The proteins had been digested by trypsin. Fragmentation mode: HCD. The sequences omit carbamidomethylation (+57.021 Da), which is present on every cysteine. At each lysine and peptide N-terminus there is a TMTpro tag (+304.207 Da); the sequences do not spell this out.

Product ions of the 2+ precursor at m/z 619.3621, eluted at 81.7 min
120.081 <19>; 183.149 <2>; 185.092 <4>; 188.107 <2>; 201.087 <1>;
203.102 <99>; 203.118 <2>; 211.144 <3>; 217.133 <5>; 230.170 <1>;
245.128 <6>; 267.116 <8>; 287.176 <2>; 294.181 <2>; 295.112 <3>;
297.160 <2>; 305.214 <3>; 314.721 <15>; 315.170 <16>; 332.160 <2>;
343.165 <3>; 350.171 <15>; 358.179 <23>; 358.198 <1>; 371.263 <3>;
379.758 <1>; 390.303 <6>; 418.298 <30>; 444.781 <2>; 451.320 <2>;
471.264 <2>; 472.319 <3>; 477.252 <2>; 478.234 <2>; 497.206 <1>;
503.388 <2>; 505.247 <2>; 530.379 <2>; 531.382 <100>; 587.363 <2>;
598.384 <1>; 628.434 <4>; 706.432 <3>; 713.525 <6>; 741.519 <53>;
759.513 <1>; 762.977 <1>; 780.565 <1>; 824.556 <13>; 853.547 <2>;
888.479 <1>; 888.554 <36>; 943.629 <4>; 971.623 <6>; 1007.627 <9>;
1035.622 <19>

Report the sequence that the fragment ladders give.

The precursor appears at m/z 619.3621 with charge 2+; its neutral mass is 1236.710 Da.

y ladder as read from the C-terminus, with water plus a proton (19.018) as the base:
y2 203.102: +184.084 = possibly P + S (order not shown)
y3 350.171: +147.069 = F
y4 497.206: +147.035 = M(+15.99)
Subtract the last y ion from the whole peptide (MH+): 740.51 = a gap of unknown composition

In the b series, reading runs from the N-terminus and begins at a proton (1.007):
b1 418.298: +417.291 = L/I with the terminal +304.21
b2 531.382: +113.084 = L/I
b3 628.434: +97.052 = P
b4 741.519: +113.085 = L/I
b5 888.554: +147.035 = M(+15.99)
b6 1035.622: +147.068 = F
Remainder from the last b ion to MH+ minus water: 184.08 = possibly P + S (order not shown)

From these steps alone: LLPLM(ox)F(184.084 Da). L is written for L/I.

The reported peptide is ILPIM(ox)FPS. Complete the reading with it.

184.084 = PS (calculated 184.085)
The peptide's calculated mass is 1236.711 Da.

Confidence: 0.99
Matched peaks: 203.102 [y2], 350.171 [y3], 497.206 [y4], 418.298 [b1], 531.382 [b2], 628.434 [b3], 741.519 [b4], 888.554 [b5], 1035.622 [b6], 185.092 [y2-H2O], 332.160 [y3-H2O], 824.556 [b5-CH4SO], 971.623 [b6-CH4SO], 390.303 [a1], 503.388 [a2], 713.525 [a4], 1007.627 [a6], 587.363 [precursor-CH4SO++], 183.149 [int(LP-CO)], 211.144 [int(LP)], 217.133 [int(FP-CO)], 245.128 [int(FP)], 267.116 [int(M(ox)F-CO)], 295.112 [int(M(ox)F)], 358.179 [int(PIM(ox))], 471.264 [int(LPIM(ox))], 505.247 [int(PIM(ox)F)], 120.081 [Imm-F], 305.214 [tag ion]